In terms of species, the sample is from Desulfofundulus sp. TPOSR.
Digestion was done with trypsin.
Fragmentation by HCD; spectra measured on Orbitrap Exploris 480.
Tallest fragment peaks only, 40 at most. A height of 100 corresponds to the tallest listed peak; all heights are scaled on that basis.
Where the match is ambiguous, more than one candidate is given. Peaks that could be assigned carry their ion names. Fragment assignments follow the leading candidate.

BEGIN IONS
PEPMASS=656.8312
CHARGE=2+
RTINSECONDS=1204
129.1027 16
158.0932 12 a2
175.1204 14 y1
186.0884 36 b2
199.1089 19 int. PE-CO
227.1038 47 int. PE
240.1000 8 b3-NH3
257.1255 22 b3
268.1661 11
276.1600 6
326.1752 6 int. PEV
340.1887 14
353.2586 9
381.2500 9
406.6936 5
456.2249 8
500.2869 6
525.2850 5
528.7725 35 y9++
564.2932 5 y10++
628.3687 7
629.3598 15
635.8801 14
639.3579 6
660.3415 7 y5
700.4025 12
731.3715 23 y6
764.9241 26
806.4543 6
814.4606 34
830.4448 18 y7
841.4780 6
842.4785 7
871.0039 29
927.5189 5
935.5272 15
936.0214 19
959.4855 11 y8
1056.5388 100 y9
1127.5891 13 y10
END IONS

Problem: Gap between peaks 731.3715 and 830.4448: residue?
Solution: Gap of 99.0733 observed, consistent with residue mass 99.0684 for valine (V).

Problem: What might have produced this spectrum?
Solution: NAAPEVAQELDR (99%)